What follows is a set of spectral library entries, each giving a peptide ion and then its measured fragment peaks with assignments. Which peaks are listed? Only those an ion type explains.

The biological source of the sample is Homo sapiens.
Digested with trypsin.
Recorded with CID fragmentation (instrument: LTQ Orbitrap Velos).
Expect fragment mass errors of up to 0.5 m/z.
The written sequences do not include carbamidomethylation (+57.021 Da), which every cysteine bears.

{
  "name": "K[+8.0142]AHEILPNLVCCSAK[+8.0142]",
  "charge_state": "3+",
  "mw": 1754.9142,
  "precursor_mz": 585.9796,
  "mz_values": [456.4, 473.2, 474.3, 512.6, 528.8, 553.6, 633.3, 634.2, 700.4, 701.3, 732.3, 733.3, 845.4, 846.5, 911.4, 959.5, 1024.6, 1056.5],
  "intensity_values": [350, 109, 75, 402, 999, 201, 950, 209, 573, 216, 629, 166, 182, 68, 120, 103, 68, 83],
  "ann": ["b8 2+", "y4", "b4", "b9 2+", "y9 2+", "b10-H2O 2+", "y5", "y5 isotope", "b6", "b6 isotope", "y6", "y6 isotope", "y7", "y7 isotope", "b8", "y8", "b9", "y9"]
}
How sure: secure, 99%

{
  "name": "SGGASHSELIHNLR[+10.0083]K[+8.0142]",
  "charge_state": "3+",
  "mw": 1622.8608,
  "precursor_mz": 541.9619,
  "mz_values": [422.3, 434.3, 479.2, 513.1, 548.2, 564.4, 632.9, 643.4, 676.5, 685.3, 740.5, 826.3],
  "intensity_values": [245, 301, 214, 962, 544, 616, 674, 207, 999, 643, 607, 276],
  "ann": ["y10 3+", "y3", "b6-H2O", "y14 3+", "y4", "y9 2+", "y10 2+", "b13-H2O 2+", "y11 2+", "y5", "y13 2+", "b9"]
}
How sure: secure, 99%

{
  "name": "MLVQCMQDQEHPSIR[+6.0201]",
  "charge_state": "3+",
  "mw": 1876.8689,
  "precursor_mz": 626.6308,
  "mz_values": [217.1, 245.2, 344.3, 478.3, 479.3, 494.3, 545.4, 549.5, 558.4, 704.0, 768.0, 817.6, 872.4, 873.8, 987.4],
  "intensity_values": [111, 90, 44, 389, 87, 146, 178, 111, 71, 837, 449, 999, 78, 121, 75],
  "ann": ["a2", "b2", "b3", "y4", "y4 isotope", "y8 2+", "y13 3+", "y9-H2O 2+", "y9 2+", "y11 2+", "y12 2+", "y13 2+", "y7", "y14 2+", "y8"]
}
How sure: secure, 99%

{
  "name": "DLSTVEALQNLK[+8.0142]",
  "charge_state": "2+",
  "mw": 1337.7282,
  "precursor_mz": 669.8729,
  "mz_values": [382.4, 492.3, 493.3, 498.2, 510.3, 516.2, 623.4, 624.3, 694.4, 695.4, 698.4, 716.3, 806.5, 823.5, 824.5, 829.5, 922.6, 957.5, 1023.5, 1110.6, 1184.6],
  "intensity_values": [189, 83, 90, 191, 246, 82, 364, 53, 411, 64, 100, 85, 86, 999, 115, 116, 192, 82, 88, 120, 116],
  "ann": ["y3", "y4-H2O", "y4-NH3", "b5-H2O", "y4", "b5", "y5", "y5 isotope", "y6", "y6 isotope", "b7-H2O", "b7", "y7-NH3", "y7", "y7 isotope", "b8", "y8", "b9", "y9", "y10", "b11"]
}
How sure: secure, 99%